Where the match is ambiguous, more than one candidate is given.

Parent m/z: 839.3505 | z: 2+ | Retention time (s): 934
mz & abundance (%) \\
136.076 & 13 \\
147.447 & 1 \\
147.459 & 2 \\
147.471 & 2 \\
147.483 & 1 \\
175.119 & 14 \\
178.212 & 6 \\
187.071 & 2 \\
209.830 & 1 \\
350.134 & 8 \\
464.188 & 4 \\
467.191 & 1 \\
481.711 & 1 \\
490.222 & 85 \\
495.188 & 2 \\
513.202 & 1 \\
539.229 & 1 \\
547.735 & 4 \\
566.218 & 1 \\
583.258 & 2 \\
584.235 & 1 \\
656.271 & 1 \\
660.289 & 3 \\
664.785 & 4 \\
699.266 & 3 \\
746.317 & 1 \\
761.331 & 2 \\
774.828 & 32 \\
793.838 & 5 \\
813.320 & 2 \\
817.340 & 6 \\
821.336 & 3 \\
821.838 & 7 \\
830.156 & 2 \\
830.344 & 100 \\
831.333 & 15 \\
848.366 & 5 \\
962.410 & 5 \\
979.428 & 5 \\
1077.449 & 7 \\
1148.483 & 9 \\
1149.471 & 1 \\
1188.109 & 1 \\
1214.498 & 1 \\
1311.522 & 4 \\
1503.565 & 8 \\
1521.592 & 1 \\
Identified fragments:
mz,ion
175.119,y1
464.188,y3
979.428,y8
490.222,y8++
547.735,y9++
583.258,y10++
664.785,y11++
746.317,y12++
774.828,y13++
187.071,b2
350.134,b3
513.202,b4
584.235,b5
699.266,b6
1214.498,b11
660.289,y5-NH3
761.331,y6-NH3
848.366,y7-NH3
962.410,y8-NH3
481.711,y8-NH3++
1148.483,y10-NH3
656.271,y11-NH3++
495.188,b4-H2O
830.344,precursor-H2O++
136.076,Imm-Y
1149.471,y10-NH3 M+1
Possible peptides: {"EGYYADNSTGRC[Carbamidomethyl]ER": 0.99}
Mods: carbamidomethylation on C12 | Theoretical neutral mass: 1676.6849 Da | Share of listed intensity explained: 80% | Bonds covered: 8 of 13 | Stretches of unproven order: N7-R11, C12-E13

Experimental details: Instrument: Orbitrap Fusion ETD, HCD. Origin: chemical peptide synthesis.